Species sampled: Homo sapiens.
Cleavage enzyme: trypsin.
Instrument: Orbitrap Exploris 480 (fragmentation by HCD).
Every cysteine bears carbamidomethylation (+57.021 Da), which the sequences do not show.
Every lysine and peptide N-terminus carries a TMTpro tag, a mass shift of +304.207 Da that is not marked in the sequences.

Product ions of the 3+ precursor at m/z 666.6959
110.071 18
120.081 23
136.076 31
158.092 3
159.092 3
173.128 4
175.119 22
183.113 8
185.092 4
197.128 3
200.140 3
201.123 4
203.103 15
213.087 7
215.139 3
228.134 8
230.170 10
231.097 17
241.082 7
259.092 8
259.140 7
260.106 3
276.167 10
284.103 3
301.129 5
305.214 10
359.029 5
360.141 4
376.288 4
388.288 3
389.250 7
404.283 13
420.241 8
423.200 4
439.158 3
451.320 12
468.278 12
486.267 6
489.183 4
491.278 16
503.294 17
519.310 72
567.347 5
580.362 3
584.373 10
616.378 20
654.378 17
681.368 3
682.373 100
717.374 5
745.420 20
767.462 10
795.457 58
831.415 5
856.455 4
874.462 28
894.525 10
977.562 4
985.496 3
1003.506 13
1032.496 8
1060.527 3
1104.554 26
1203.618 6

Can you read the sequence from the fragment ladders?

The 3+ precursor at m/z 666.6959 corresponds to a neutral mass of 1997.066 Da.

For the y series, read from the C-terminus and start from water plus a proton (19.018):
y1 175.119: +156.101 = R
y2 276.167: +101.048 = T
y3 389.250: +113.083 = L/I
y4 503.294: +114.044 = N
y5 616.378: +113.084 = L/I
y6 745.420: +129.042 = E
y7 874.462: +129.042 = E
y8 1003.506: +129.044 = E
y9 1104.554: +101.048 = T
y10 1203.618: +99.064 = V
Last y ion to whole peptide (MH+): 794.46 = a gap of unknown composition

The b ladder begins at 1.007 (a proton) and is read from the N-terminus:
b1 404.283: +403.276 = V with the terminal +304.21
b2 519.310: +115.027 = D
b3 682.373: +163.063 = Y
b4 795.457: +113.084 = L/I
b5 894.525: +99.068 = V

matched_peptide = VDYLVTEEEINLTR; calculated_mass = 1997.064 Da. Telling L from I takes more than these masses.

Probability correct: 99%
Peak annotations:
imm. Y	136.076
y1-NH3+	158.092
internal-VT-CO	173.128
y1+	175.119
internal-VT-H2O	183.113
internal-LT-H2O	197.128
internal-IN-CO	200.140
internal-VT	201.123
internal-TE-CO	203.103
internal-TE-H2O	213.087
internal-LT	215.139
internal-IN	228.134
internal-TE	231.097
internal-EE-H2O	241.082
internal-EE	259.092
y2-NH3+	259.140
y2+	276.167
whole tag	305.214
internal-TEE	360.141
a1+	376.288
y3+	389.250
b1+	404.283
y4-NH3+	486.267
internal-TEEE	489.183
y4+	503.294
b2+	519.310
y5+	616.378
a3+	654.378
b3+	682.373
y6+	745.420
a4+	767.462
b4+	795.457
y7-H2O+	856.455
y7+	874.462
b5+	894.525
b6-H2O+	977.562
y8-H2O+	985.496
y8+	1003.506
y9+	1104.554
y10+	1203.618